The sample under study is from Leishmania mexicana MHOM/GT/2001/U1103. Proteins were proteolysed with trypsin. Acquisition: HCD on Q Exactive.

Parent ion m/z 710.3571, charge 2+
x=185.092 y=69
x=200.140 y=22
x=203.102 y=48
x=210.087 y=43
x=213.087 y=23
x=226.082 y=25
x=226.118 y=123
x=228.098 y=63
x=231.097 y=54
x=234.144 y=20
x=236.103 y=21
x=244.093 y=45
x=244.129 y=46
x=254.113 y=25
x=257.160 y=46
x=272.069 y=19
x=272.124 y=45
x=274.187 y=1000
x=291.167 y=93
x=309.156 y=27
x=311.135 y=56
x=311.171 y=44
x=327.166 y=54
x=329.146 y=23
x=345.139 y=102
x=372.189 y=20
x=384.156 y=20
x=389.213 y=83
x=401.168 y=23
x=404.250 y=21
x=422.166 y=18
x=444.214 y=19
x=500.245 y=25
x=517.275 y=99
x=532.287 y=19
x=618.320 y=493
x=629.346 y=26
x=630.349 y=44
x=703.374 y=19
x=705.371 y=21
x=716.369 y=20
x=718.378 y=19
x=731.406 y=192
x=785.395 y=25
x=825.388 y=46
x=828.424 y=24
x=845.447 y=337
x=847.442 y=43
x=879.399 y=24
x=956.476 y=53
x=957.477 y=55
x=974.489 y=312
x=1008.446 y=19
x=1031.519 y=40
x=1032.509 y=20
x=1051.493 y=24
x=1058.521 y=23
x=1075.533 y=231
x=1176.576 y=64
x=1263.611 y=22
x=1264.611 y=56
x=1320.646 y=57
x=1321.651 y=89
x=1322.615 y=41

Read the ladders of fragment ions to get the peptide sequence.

The precursor is at m/z 710.3571, its charge is 2+, and its neutral mass is 1418.700 Da.

y-ion series, C-terminus onward, starting at 19.018 (water plus a proton):
y2 274.187: +255.169 = a gap that could be R + V
y3 389.213: +115.026 = D
y4 517.275: +128.062 = Q
y5 618.320: +101.045 = T
y6 731.406: +113.086 = L/I
y7 845.447: +114.041 = N
y8 974.489: +129.042 = E
y9 1075.533: +101.044 = T
y10 1176.576: +101.043 = T
y11 1263.611: +87.035 = S
y12 1320.646: +57.035 = G
Final y -> MH+: 99.06 = V

b ladder, read from the N-terminal end, beginning with a proton (1.007):
b? 244.129: +243.122 = a gap that could be D + K, or R + S
b? 1031.519: +787.390 = a gap, left open
Delta mass, final b ion to full peptide (MH+ minus water): 370.18 = a gap, left open

From these steps alone: VGSTTENLTQD<255.169>. Leu and Ile weigh the same, so both are written L.

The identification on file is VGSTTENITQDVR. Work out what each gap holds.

255.169 = VR (calculated 255.170)
Total: 1418.700 Da calculated, 1418.700 Da from the precursor.

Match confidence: almost certain
Matched peaks:
mz,ion
274.187,y2
618.320,y5
845.447,y7
974.489,y8
1075.533,y9
731.406,y6
226.118,b3-H2O
345.139,internal TEN
517.275,y4
1321.651,y12 isotope
389.213,y3
185.092,internal TT-H2O
1176.576,y10
1320.646,y12
957.477,y8-NH3
327.166,b4-H2O
231.097,internal TE
956.476,y8-H2O
203.102,internal TT
257.160,y2-NH3
244.129,b3
244.093,internal EN
1031.519,b10
226.082,internal EN-H2O
500.245,y4-NH3
828.424,y7-NH3
1058.521,y9-NH3
213.087,internal TE-H2O
1263.611,y11
372.189,y3-NH3